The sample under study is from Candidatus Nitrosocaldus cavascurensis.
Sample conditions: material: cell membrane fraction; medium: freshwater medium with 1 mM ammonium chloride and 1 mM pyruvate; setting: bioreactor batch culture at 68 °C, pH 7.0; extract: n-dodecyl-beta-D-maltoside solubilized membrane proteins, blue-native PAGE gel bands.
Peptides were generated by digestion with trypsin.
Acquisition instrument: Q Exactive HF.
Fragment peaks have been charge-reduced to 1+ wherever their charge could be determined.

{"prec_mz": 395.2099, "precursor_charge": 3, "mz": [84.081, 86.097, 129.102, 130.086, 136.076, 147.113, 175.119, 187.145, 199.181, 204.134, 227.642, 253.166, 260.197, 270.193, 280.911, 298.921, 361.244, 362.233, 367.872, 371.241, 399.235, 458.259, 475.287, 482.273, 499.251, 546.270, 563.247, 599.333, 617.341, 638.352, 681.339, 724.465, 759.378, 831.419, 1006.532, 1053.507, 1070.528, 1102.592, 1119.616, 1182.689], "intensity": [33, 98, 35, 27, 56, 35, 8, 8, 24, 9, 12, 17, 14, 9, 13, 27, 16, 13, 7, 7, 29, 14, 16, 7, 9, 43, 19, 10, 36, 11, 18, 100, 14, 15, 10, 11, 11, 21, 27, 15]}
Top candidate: LREM(+15.99)YNTLK - 99%
Formula: C51H86N14O16S; Calculated mass: 1182.6067 Da; Protein match: Protein translocase subunit SecE (NCAV_1548, A0A2K5ASU3); Position in protein: 9-17; Protein's organism: Candidatus Nitrosocaldus; Neutral mass: 1182.608 Da
Labelled peaks:
- 84.081: imm(K-NH3)
- 86.097: imm(L/I)
- 129.102: y(1)-H2O
- 130.086: y(1)-NH3
- 136.076: imm(Y)
- 147.113: y(1)
- 253.166: b(2)-NH3
- 260.197: y(2)
- 270.193: b(2)
- 361.244: y(3)
- 371.241: a(3)
- 399.235: b(3)
- 458.259: y(4)-NH3
- 475.287: y(4)
- 482.273: b(4)-CH4SO
- 546.270: b(4)
- 638.352: y(5)
- 759.378: b(6)-CH4SO
- 1006.532: y(8)-CH4SO
- 1053.507: y(8)-NH3
- 1070.528: y(8)